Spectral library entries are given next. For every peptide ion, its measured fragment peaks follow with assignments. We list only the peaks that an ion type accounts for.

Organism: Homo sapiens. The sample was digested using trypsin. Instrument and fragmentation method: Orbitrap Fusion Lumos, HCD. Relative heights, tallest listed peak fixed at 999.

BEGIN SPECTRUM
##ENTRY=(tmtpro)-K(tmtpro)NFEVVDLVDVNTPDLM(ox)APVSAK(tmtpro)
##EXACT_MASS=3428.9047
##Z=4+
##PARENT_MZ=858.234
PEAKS
305.2141	266 "whole tag";
451.3195	999 "y1";
522.3564	245 "y2";
564.3385	161 "b4^2";
609.3885	611 "y3";
613.8715	162 "b5^2";
663.4061	193 "b6^2";
663.9100	198 "b6^2 M+1";
720.9203	483 "b7^2";
721.4214	813 "b7^2 M+1";
777.4652	421 "b8^2";
777.9634	440 "b8^2 M+1";
805.5094	832 "y5";
826.9962	174 "b9^2";
827.4977	292 "b9^2 M+1";
876.5463	190 "y6";
884.5094	649 "b10^2";
885.0110	967 "b10^2 M+1"
END SPECTRUM
Estimated confidence: 99%

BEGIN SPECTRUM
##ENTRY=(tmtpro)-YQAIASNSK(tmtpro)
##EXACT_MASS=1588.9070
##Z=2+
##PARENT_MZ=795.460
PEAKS
305.2140	370 "whole tag";
440.2823	265 "a1";
451.3195	335 "y1";
468.2772	648 "b1";
538.3514	255 "y2";
568.3406	112 "a2";
596.3356	638 "b2";
635.3683	47 "y3-NH3";
639.3763	166 "a3";
652.3941	273 "y3";
667.3726	999 "b3";
739.4262	650 "y4";
752.4617	168 "a4";
763.4335	93 "b4-NH3";
780.4565	919 "b4";
786.4510	102 "precursor-H2O^2";
786.9457	242 "precursor-NH3^2";
810.4629	974 "y5";
851.4932	580 "b5";
923.5469	423 "y6";
938.5244	212 "b6";
994.5837	431 "y7";
1034.5593	65 "b7-H2O";
1052.5664	182 "b7";
1105.6158	105 "y8-NH3";
1122.6420	248 "y8";
1139.5980	99 "b8"
END SPECTRUM
Estimated confidence: 99%